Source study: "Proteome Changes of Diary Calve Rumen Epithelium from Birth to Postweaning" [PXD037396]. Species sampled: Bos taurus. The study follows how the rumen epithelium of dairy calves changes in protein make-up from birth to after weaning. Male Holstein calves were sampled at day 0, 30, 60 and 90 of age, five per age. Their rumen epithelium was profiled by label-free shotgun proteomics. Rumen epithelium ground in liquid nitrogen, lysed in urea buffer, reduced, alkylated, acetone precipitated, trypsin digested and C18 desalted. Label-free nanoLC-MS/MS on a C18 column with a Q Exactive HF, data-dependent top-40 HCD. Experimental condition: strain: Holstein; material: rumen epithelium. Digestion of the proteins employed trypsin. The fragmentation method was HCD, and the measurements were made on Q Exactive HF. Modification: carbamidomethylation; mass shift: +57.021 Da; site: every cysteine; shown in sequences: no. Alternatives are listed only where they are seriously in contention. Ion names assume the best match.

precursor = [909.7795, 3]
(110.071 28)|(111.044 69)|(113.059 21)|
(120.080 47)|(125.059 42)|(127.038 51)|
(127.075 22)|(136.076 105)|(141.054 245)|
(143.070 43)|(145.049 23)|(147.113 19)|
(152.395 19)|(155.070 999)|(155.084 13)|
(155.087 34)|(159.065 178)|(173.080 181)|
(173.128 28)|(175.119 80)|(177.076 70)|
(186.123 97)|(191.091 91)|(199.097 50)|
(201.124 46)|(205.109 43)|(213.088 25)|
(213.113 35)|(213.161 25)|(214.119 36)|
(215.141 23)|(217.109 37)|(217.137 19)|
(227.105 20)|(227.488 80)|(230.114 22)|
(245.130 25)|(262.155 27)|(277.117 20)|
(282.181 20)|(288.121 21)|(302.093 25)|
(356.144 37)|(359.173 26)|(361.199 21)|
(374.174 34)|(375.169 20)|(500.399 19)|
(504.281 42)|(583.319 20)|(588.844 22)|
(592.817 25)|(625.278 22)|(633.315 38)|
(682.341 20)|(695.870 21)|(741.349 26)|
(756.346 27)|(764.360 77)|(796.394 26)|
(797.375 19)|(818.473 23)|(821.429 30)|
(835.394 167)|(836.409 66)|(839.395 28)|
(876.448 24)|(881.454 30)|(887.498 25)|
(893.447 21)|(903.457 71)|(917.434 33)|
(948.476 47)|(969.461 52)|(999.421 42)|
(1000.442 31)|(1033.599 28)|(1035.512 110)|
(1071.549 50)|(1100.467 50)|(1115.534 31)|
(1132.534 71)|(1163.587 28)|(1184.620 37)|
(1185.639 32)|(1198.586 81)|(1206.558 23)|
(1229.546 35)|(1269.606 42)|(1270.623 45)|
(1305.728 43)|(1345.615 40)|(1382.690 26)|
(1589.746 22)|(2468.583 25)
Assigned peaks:
m/z 175.119: y1 +R
m/z 262.155: y2 +S
m/z 504.281: y4 +EI
m/z 633.315: y5 +E
m/z 764.360: y6 +M
m/z 835.394: y7 +A
m/z 948.476: y8 +I
m/z 1035.512: y9 +S
m/z 1198.586: y10 +Y
m/z 1269.606: y11 +A
m/z 1382.690: y12 +L
m/z 214.119: b2 +NV
m/z 682.341: b6
m/z 1345.615: b13
m/z 374.174: y6-NH3 2+
m/z 186.123: a2
m/z 356.144: internal PEE
m/z 136.076: immonium Y
Leading candidate: NVPEELSGAGLDYLAYSIAMEEISR
Est. probability: 99%
Lower-ranked matches: n/a
Precursor error: +2.1 ppm; Bond coverage: 13 of 24; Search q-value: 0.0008; Protein: Short-chain specific acyl-CoA dehydrogenase, mitochondrial (ACADS, Q3ZBF6); Position in protein: 83-107; Taxon: Bos taurus; Termini: one end was not made by the enzyme; Order taken from the database: N1-V2, P3-L6, S7-Y13, E22-I23